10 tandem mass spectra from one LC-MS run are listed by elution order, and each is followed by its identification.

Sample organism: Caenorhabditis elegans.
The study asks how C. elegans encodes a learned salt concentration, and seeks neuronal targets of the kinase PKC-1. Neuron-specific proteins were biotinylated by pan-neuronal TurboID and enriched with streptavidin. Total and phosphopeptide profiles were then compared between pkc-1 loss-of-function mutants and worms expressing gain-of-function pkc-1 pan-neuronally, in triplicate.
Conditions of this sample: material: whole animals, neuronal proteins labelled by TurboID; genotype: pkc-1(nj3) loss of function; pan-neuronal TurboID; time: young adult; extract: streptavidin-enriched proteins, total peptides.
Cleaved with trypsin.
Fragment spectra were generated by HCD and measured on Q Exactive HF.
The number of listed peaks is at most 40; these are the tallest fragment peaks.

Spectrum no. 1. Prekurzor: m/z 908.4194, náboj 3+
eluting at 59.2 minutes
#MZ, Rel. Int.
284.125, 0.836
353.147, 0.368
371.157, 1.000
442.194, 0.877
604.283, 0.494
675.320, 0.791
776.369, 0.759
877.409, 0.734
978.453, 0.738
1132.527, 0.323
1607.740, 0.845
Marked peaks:
* 604.283 = y_5+
* 675.320 = y_6+
* 776.369 = y_7+
* 877.409 = y_8+
* 978.453 = y_9+
* 1607.740 = y_15+
* 1132.527 = y_22++
* 284.125 = b_3-H2O+
* 371.157 = b_4-H2O+
* 442.194 = b_5-H2O+
Best candidate: (+42.01)-ASTSAGQNSAAKPDTTNTTTTASNNNR
Match confidence: high
Runners-up: none found
Chemical formula: C105H175N37O48
Precursor mass error: -1.0 ppm
Explained intensity: 95%
Bond coverage: 7 of 26

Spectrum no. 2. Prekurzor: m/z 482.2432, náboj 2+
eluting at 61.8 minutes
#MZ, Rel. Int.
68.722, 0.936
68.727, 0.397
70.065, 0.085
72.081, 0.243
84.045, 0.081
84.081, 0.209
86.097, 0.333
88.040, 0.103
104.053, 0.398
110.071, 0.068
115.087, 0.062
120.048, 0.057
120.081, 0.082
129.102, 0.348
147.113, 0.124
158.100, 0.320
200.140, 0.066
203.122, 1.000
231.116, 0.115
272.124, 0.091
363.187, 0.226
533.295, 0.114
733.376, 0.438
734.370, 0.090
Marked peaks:
* 147.113 = y_1+
* 363.187 = y_3+
* 533.295 = y_5+
* 733.376 = y_7+
* 231.116 = b_2+
* 129.102 = y_1-H2O+
* 203.122 = a_2+
* 272.124 = internal AEA
* 72.081 = imm V
* 84.045 = imm E-H2O
* 84.081 = imm K-NH3
* 104.053 = imm M
Best candidate: MVAEAVSEK
Match confidence: high
Runners-up: none found
Chemical formula: C40H70N10O15S
Precursor mass error: -2.5 ppm
Explained intensity: 57%
Bond coverage: 4 of 8

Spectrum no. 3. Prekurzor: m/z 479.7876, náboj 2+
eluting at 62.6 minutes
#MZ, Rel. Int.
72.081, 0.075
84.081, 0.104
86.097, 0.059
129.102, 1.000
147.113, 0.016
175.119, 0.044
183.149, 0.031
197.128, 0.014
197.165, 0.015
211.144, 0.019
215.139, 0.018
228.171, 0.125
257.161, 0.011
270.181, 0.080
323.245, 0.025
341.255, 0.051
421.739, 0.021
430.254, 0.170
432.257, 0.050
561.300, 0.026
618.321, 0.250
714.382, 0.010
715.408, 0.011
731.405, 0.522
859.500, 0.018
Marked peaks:
* 175.119 = y_1+
* 432.257 = y_4+
* 561.300 = y_5+
* 618.321 = y_6+
* 731.405 = y_7+
* 859.500 = y_8+
* 430.254 = y_8++
* 228.171 = b_2+
* 341.255 = b_3+
* 257.161 = y_2-NH3+
* 714.382 = y_7-NH3+
* 421.739 = y_8-NH3++
* 211.144 = b_2-NH3+
* 323.245 = b_3-H2O+
* 72.081 = imm V
* 84.081 = imm K-NH3
* 86.097 = imm L/I
Best candidate: VKLGESAVR
Match confidence: very high
Runners-up: none found
Chemical formula: C41H75N13O13
Precursor mass error: -0.1 ppm
Explained intensity: 57%
Bond coverage: 6 of 8

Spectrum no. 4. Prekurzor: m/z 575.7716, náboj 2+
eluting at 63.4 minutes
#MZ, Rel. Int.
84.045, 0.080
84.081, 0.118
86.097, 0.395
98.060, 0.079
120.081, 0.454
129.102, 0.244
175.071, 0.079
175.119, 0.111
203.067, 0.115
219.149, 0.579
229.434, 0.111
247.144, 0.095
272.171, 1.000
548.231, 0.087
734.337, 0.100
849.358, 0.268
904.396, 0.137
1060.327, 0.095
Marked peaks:
* 175.119 = y_1+
* 272.171 = y_2+
* 904.396 = y_8+
* 247.144 = b_2+
* 219.149 = a_2+
* 84.045 = imm E-H2O
* 120.081 = imm F
Best candidate: FVETGETDPR
Match confidence: high
Runners-up: none found
Chemical formula: C49H75N13O19
Precursor mass error: -1.4 ppm
Explained intensity: 59%
Bond coverage: 3 of 9

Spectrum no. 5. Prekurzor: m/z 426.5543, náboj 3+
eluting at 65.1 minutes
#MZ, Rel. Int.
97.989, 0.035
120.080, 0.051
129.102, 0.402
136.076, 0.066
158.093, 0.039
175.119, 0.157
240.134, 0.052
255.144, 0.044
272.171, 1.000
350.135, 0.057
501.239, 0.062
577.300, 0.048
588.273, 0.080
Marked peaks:
* 175.119 = y_1+
* 272.171 = y_2+
* 501.239 = y_5+
* 588.273 = y_6+
* 577.300 = b_5+
* 158.093 = y_1-NH3+
* 255.144 = y_2-NH3+
* 350.135 = internal DYA
* 136.076 = imm Y
Best candidate: VKDYALSGGDPR
Match confidence: high
Runners-up: none found
Chemical formula: C55H88N16O19
Precursor mass error: -0.1 ppm
Explained intensity: 74%
Bond coverage: 5 of 11

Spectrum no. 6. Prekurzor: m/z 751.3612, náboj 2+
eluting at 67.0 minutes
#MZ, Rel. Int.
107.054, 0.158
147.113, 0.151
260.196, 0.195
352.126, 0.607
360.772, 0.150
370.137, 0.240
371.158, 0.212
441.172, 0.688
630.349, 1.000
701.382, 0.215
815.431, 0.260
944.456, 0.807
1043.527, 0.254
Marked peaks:
* 147.113 = y_1+
* 260.196 = y_2+
* 630.349 = y_6+
* 701.382 = y_7+
* 815.431 = y_8+
* 944.456 = y_9+
* 1043.527 = y_10+
* 370.137 = b_5-H2O+
* 441.172 = b_6-H2O+
* 371.158 = internal PSAD
Best candidate: EGGSGAVENAPSADIK
Match confidence: high
Runners-up: none found
Chemical formula: C61H100N18O26
Precursor mass error: +1.5 ppm
Explained intensity: 81%
Bond coverage: 7 of 15

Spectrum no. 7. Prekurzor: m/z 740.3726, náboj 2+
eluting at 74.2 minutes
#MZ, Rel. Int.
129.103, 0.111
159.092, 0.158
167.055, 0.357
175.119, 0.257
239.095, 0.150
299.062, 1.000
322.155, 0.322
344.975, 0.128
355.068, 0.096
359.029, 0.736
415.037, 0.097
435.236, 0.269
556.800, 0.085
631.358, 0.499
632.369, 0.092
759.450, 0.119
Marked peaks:
* 175.119 = y_1+
* 435.236 = y_3+
* 631.358 = y_5+
* 759.450 = y_6+
* 556.800 = y_9-H2O++
* 322.155 = a_2+
* 159.092 = imm W
Best candidate: WYEQNKPVPYR
Match confidence: high
Runners-up: none found
Chemical formula: C70H98N18O18
Precursor mass error: -0.0 ppm
Explained intensity: 38%
Bond coverage: 4 of 10

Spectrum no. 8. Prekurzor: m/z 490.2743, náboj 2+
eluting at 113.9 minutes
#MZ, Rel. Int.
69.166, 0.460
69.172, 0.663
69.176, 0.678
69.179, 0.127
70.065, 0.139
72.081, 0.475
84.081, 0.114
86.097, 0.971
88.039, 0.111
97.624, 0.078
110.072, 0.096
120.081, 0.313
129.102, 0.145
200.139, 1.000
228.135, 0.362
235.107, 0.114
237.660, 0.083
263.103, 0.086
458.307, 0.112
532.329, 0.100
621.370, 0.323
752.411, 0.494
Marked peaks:
* 458.307 = y_4+
* 621.370 = y_5+
* 752.411 = y_6+
* 228.135 = b_2+
* 200.139 = a_2+
* 86.097 = imm L/I
Best candidate: NIMYLLGR
Match confidence: high
Runners-up: none found
Chemical formula: C44H74N12O11S
Precursor mass error: +2.0 ppm
Explained intensity: 46%
Bond coverage: 3 of 7

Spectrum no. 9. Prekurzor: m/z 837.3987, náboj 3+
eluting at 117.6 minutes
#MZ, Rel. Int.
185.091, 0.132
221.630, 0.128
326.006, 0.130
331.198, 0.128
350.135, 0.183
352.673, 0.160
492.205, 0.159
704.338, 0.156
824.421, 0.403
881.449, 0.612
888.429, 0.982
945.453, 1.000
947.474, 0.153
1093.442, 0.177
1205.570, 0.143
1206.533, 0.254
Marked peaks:
* 704.338 = y_6+
* 352.673 = y_6++
* 888.429 = y_8+
* 945.453 = y_9+
* 350.135 = b_3+
* 492.205 = b_5+
* 1093.442 = b_11+
* 1206.533 = b_12+
* 881.449 = y_9-CH4SO+
* 185.091 = internal PS
Best candidate: SDFAAAC(+57.02)QNAGIVFIGPSPDVM(+15.99)AR
Match confidence: high
Runners-up: none found
Chemical formula: C108H168N30O35S2
Precursor mass error: +0.5 ppm
Explained intensity: 78%
Bond coverage: 7 of 23

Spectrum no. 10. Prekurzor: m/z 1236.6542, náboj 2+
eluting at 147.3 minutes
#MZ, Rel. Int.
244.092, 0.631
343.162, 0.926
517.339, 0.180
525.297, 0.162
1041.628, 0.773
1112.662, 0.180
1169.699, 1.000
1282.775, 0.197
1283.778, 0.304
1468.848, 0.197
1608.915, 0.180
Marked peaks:
* 517.339 = y_5+
* 1041.628 = y_10+
* 1112.662 = y_11+
* 1169.699 = y_12+
* 1282.775 = y_13+
* 1468.848 = y_14+
* 244.092 = b_2+
* 343.162 = b_3+
* 1283.778 = y_13+ isotope
Best candidate: DQVISDTGTSWLGAPNTIVSAIVK
Match confidence: high
Runners-up: none found
Chemical formula: C109H178N28O37
Precursor mass error: +1.2 ppm
Explained intensity: 93%
Bond coverage: 8 of 23